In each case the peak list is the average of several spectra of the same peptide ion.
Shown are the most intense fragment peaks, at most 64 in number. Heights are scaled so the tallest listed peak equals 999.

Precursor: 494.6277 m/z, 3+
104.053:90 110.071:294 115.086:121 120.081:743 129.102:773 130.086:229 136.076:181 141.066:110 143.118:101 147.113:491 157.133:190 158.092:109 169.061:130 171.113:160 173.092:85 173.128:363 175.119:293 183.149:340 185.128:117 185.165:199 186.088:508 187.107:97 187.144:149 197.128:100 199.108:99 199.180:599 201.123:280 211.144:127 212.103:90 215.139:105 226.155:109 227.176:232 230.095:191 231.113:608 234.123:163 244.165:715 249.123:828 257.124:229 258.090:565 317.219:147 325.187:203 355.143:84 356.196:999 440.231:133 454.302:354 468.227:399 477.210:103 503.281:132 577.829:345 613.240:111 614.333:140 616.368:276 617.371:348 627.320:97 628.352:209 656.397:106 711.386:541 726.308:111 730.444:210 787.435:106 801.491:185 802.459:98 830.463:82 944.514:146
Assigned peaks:
* 147.113 = y1 +K
* 944.514 = y8
* 577.829 = y10(2+) +PI
* 628.352 = y11(2+) +T
* 227.176 = b2 +LL
* 129.102 = y1-H2O
* 130.086 = y1-NH3
* 199.180 = a2
Peptide call: LLTPIDVNKNNIK
Match probability: 0.99
Modified residues: none
Bond coverage: 4 of 12
From protein: D-xylose-binding periplasmic protein (xylF, P37387)
Location: 304-316
Order taken from the database: P4-I5, D6-I12

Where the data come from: Sample species: Escherichia coli. The technique used to fragment the peptides was HCD.